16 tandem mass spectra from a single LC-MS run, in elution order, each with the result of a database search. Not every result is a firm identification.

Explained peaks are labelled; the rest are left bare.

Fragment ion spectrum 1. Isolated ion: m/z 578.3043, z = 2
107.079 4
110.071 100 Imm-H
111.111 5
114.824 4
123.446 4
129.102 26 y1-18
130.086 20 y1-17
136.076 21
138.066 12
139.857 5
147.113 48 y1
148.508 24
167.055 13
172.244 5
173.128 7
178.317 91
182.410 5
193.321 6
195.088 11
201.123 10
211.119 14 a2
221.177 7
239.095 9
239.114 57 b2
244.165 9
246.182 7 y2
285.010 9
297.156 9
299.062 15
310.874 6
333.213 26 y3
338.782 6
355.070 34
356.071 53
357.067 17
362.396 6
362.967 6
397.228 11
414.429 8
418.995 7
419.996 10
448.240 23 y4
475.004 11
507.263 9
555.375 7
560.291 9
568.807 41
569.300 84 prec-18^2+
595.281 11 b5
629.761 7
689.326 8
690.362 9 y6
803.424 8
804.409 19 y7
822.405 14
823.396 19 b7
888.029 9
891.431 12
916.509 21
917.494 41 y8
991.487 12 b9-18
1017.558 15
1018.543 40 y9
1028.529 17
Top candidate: HTLNQ(+0.98)IDSVK (toss-up, 55%); or HTLN(+0.98)QIDSVK (toss-up, 45%)

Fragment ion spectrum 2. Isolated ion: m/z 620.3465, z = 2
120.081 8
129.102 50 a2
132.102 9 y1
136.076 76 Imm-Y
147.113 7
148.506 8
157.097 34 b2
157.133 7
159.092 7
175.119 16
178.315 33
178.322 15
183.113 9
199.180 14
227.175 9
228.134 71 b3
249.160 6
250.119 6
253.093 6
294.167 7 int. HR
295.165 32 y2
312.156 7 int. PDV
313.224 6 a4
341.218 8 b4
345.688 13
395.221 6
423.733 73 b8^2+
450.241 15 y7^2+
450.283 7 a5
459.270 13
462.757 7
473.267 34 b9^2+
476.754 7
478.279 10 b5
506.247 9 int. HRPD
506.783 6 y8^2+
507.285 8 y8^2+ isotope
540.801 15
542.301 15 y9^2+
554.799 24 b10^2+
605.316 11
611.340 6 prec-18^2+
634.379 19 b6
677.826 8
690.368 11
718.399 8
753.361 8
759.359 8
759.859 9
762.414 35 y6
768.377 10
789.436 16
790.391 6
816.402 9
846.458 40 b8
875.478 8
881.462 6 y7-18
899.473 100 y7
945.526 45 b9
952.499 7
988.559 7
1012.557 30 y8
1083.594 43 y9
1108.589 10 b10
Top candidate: GVALHRPDVYL (near certain, 99%)
Termini: one end was not made by the enzyme

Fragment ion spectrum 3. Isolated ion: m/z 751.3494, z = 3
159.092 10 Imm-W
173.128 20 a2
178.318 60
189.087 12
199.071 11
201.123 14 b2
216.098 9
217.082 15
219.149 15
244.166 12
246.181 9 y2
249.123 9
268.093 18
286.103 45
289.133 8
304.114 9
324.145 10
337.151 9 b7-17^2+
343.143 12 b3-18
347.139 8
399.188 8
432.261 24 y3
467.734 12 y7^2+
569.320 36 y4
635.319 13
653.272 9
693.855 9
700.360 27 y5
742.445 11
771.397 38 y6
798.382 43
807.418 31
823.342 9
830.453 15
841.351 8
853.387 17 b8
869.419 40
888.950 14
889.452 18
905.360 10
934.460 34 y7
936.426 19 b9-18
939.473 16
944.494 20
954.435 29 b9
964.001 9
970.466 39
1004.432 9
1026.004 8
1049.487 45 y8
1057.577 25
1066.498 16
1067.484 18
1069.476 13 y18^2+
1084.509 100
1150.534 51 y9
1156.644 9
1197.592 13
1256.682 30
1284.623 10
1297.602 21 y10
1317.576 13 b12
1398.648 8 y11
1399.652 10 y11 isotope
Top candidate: ISC(+57.02)KGSGYTFTDYAMHWVK selected as M+1 (near certain, 99%)

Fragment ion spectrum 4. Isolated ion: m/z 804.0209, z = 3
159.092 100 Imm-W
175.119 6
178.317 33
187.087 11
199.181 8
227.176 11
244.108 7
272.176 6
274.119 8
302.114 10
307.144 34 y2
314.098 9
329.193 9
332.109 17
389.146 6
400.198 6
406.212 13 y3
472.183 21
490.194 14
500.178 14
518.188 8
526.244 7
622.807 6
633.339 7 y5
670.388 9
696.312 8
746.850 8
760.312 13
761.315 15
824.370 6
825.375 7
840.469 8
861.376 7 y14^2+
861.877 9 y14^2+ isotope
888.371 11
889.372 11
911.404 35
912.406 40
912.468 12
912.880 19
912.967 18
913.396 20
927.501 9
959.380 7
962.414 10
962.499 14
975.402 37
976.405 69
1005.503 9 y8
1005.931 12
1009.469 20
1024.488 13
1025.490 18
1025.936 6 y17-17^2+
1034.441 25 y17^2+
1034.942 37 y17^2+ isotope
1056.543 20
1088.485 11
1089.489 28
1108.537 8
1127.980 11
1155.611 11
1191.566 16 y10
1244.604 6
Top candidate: VWGSVC(+57.02)DDNWGEKEDQVVC(+57.02)K (very likely, 90%)
Termini: one end was not made by the enzyme

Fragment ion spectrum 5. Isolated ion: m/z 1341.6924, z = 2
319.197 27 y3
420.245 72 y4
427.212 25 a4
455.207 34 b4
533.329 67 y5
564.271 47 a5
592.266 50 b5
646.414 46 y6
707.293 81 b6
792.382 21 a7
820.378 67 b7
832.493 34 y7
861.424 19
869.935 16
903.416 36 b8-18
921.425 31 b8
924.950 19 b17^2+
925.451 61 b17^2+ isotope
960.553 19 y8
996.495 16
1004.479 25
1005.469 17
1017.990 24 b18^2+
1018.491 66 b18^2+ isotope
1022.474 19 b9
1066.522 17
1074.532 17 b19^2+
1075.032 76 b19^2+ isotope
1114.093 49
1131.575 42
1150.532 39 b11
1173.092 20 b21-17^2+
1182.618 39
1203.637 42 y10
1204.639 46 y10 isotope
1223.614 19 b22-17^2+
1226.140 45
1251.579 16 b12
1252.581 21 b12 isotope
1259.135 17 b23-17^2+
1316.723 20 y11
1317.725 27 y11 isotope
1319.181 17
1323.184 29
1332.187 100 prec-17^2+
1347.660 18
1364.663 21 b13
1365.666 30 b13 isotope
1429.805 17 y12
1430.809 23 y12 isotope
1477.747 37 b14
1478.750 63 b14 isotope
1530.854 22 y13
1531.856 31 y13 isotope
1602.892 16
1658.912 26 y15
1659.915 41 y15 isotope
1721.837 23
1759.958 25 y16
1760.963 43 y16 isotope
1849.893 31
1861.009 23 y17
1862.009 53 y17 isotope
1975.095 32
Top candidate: MVSHHN(+0.98)LTTGATLINEQWLLTTAK selected as M+2 (very likely, 90%)

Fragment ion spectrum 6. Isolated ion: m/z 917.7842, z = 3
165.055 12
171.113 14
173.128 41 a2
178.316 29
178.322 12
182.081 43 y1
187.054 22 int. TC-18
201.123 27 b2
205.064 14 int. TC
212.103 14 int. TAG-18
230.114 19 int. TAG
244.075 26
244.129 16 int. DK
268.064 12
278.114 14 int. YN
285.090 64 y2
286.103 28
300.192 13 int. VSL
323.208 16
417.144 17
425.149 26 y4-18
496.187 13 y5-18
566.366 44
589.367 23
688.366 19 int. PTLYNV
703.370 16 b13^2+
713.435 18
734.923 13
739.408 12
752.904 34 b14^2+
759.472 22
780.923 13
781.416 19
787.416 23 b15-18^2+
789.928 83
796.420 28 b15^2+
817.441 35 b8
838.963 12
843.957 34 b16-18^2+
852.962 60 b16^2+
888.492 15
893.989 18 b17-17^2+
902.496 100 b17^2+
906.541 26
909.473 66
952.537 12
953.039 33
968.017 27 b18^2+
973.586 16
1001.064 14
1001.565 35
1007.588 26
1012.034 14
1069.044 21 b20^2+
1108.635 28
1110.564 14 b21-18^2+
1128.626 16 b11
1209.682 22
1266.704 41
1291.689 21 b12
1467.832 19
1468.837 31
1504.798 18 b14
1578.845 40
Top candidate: TVDKSTGKPTLYNVSLVMSDTAGTCY (near certain, 99%)

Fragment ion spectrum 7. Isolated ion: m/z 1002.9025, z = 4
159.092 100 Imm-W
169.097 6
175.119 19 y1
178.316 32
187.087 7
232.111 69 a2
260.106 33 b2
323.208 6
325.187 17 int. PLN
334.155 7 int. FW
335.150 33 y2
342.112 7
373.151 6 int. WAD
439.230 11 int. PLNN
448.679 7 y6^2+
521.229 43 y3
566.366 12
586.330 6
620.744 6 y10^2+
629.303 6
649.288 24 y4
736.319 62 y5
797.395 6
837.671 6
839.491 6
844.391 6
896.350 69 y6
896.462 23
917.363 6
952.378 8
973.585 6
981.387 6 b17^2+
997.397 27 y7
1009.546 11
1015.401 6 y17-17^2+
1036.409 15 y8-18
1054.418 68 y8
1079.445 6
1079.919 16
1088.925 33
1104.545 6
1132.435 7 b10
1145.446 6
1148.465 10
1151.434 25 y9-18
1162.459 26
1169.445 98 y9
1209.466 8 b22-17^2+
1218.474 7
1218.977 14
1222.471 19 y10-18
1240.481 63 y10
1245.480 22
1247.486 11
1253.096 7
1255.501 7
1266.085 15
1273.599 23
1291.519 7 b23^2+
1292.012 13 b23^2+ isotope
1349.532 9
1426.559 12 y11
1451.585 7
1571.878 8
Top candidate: C(+57.02)VPLNNGC(+57.02)GC(+57.02)WANGTYHEAGSEFWADGTC(+57.02)SQWC(+57.02)R selected as M+1 (toss-up, 50%); or C(+57.02)VPLNNGC(+57.02)GC(+57.02)WAN(+0.98)GTYHEAGSEFWADGTC(+57.02)SQWC(+57.02)R (long shot, 30%); or C(+57.02)VPLNN(+0.98)GC(+57.02)GC(+57.02)WANGTYHEAGSEFWADGTC(+57.02)SQWC(+57.02)R (long shot, 5%)

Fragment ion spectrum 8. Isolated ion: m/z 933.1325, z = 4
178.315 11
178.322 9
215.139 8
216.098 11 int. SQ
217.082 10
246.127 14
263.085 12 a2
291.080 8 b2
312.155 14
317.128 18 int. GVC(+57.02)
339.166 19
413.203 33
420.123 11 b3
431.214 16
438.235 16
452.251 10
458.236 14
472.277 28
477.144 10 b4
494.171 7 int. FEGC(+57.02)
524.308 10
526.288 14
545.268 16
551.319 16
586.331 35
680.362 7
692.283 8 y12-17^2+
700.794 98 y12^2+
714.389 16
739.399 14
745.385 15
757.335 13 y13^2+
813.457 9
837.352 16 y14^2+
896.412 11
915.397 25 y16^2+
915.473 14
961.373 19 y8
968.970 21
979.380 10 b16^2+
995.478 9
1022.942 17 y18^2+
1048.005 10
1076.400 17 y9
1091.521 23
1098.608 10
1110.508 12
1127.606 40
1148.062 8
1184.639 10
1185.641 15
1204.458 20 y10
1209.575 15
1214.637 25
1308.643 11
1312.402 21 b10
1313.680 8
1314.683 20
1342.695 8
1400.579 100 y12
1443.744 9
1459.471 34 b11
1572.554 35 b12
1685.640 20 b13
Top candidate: C(+39.99)FEGC(+57.02)EC(+57.02)DDRFLLSQGVC(+57.02)IPVQDC(+57.02)GC(+57.02)THNGR (likely, 75%)

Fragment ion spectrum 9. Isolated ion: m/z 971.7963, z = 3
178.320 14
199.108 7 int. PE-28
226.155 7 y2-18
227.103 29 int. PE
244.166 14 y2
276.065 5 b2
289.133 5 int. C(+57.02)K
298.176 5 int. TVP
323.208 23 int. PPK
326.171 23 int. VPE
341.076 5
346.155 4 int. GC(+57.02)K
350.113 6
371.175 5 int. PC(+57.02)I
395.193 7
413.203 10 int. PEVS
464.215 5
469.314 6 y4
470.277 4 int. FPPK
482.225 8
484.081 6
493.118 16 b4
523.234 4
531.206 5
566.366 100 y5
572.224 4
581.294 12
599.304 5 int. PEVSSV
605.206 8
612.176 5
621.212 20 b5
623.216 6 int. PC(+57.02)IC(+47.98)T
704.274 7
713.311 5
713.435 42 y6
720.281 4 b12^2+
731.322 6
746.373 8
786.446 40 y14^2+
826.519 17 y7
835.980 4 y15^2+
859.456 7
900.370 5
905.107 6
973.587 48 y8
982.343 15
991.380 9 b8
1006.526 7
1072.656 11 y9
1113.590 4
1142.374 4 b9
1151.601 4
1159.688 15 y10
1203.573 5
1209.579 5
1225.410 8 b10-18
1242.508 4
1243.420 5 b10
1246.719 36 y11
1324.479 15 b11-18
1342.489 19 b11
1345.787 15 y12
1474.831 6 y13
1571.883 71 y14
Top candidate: DC(+57.02)GC(+57.02)KPC(+57.02)IC(+47.98)TVPEVSSVFIFPPKPK (very likely, 90%)

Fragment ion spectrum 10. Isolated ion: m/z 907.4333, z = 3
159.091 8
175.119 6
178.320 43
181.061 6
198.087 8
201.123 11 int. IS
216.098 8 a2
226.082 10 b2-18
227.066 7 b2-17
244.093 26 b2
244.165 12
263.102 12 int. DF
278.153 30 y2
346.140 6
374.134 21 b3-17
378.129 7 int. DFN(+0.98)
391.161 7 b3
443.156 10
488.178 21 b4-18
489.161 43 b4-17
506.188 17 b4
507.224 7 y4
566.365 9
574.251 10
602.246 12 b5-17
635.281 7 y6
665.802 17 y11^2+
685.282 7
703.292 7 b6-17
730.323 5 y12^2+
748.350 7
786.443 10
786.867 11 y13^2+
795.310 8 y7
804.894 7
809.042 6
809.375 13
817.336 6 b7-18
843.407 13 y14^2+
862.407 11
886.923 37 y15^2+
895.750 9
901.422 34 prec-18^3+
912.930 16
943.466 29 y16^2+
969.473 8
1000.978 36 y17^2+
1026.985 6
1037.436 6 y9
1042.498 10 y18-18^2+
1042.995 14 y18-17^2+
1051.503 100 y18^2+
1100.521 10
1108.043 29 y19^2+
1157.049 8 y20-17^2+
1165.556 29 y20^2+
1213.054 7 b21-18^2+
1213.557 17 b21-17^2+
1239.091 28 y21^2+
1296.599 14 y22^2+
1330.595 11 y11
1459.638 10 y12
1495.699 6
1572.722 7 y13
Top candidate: QDFN(+0.98)ITDISLLEHRLEC(+57.02)GANDMK (very likely, 90%)

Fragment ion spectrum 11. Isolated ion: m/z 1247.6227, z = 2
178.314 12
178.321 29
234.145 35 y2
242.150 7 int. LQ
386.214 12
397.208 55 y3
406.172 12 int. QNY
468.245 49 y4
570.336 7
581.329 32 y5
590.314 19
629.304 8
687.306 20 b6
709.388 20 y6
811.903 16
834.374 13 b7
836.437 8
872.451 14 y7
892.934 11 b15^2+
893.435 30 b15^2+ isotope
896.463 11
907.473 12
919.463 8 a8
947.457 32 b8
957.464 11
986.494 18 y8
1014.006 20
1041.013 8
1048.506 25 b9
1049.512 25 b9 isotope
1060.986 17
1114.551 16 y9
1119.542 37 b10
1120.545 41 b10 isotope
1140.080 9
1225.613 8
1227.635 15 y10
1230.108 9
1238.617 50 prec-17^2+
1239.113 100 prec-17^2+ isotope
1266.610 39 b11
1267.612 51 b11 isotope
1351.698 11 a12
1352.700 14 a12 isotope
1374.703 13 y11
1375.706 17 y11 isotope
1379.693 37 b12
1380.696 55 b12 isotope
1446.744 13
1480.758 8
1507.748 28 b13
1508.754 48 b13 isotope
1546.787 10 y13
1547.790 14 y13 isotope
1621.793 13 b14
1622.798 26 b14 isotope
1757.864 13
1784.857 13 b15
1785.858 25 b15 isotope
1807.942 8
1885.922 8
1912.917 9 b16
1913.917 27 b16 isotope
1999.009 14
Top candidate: NTGREEFLTAFLQNYQLAYSK selected as M+1 (very likely, 90%)

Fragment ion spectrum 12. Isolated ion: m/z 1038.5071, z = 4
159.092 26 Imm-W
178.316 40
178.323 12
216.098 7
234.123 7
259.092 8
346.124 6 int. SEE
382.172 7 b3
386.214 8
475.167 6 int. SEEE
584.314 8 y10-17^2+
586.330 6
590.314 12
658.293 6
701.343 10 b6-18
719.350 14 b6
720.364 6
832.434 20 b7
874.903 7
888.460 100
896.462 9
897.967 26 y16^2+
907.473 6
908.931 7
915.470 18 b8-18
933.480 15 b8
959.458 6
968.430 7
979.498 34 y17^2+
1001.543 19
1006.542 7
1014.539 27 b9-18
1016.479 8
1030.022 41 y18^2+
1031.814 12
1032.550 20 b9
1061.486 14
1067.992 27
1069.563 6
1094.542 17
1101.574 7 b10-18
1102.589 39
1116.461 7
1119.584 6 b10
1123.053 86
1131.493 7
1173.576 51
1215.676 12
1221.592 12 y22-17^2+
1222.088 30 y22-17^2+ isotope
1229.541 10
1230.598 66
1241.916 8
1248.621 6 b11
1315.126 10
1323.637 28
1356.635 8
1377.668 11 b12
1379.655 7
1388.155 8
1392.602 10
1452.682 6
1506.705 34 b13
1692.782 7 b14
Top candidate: YFAHSILTVSEEEWNTGQTYTCVVAHEALPNRVTER (very likely, 90%)

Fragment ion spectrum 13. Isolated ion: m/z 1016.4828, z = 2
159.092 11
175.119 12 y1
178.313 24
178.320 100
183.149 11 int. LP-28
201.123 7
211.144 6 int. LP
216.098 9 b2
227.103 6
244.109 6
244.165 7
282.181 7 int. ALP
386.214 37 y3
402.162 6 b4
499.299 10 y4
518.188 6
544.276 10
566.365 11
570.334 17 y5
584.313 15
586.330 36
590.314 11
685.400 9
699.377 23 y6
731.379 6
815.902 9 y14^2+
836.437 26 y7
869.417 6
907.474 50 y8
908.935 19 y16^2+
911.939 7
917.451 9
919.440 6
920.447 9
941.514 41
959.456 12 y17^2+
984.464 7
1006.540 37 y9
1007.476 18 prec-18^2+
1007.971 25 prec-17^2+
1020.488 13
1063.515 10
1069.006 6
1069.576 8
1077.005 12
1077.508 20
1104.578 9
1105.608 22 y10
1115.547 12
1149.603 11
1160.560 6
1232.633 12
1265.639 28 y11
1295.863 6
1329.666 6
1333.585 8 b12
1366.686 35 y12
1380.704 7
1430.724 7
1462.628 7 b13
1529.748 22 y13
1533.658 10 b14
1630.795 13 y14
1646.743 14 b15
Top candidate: NTGETYTC(+57.02)VVAHEALPNR (near certain, 99%)
Termini: one end was not made by the enzyme

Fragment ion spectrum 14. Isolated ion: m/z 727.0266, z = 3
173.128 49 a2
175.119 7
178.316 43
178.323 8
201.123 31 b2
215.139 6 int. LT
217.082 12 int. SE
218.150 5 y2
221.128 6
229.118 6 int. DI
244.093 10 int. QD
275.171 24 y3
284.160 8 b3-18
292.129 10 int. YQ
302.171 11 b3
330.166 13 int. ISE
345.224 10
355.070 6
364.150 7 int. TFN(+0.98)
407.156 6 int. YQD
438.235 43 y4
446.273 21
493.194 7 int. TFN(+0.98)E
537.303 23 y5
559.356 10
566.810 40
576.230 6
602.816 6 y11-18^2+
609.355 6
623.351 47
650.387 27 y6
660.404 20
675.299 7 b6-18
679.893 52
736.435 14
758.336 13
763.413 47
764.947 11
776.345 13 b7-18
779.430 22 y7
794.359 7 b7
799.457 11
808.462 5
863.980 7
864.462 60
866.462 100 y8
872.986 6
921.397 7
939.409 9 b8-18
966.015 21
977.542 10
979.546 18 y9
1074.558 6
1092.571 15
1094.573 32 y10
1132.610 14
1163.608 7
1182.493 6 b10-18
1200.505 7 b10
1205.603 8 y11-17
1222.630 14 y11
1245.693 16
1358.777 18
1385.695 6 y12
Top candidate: SLTFN(+0.98)ETYQDISELVYGAK (likely, 75%); or SLTFNETYQDISELVYGAK selected as M+1 (long shot, 10%)

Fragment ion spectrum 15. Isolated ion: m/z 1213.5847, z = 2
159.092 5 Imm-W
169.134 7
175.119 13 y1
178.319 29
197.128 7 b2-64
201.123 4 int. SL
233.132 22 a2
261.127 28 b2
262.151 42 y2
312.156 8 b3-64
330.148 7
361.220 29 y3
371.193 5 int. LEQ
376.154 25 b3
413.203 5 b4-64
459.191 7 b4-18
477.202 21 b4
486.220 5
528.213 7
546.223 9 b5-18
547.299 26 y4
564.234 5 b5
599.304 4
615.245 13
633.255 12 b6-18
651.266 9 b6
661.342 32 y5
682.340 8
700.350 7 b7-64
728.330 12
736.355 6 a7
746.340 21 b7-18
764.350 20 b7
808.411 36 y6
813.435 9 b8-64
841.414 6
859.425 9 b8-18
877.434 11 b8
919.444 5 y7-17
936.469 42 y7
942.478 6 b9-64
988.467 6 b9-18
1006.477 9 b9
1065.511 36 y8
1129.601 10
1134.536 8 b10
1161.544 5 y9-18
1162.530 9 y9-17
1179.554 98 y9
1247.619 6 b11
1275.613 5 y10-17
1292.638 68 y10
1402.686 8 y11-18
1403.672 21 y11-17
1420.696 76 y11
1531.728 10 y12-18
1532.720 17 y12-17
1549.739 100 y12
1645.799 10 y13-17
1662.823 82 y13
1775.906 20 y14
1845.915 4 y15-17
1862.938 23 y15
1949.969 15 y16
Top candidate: M(+15.99)LN(+0.98)TSSLLEQLNEQFNWVSR (near certain, 99%)

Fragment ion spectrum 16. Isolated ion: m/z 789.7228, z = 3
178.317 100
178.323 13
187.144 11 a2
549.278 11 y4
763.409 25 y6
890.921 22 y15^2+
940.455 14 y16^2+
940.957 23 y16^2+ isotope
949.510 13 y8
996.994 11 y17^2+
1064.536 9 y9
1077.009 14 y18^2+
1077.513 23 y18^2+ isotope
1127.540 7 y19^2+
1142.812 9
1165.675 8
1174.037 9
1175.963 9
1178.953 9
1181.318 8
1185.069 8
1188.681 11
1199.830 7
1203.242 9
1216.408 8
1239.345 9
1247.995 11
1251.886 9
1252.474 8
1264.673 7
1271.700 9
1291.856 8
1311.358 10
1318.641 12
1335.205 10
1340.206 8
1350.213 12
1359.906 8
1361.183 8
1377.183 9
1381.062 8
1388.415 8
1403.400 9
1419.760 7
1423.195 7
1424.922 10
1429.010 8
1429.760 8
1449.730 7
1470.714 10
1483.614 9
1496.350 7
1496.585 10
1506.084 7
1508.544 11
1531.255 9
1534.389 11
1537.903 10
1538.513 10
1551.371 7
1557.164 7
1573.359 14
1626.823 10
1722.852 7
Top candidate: LTC(+57.02)LVTDLTTYDSVTISWTR and a sodium ion in place of a proton (+21.982 Da), position not fixed by the fragments (toss-up, 40%)

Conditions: Derived from Homo sapiens. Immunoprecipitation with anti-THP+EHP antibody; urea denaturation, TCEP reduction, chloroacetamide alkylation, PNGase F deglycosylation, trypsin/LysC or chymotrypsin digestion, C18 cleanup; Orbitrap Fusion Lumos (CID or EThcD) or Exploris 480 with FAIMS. The enzyme used for digestion was trypsin. Peptide fragmentation: HCD.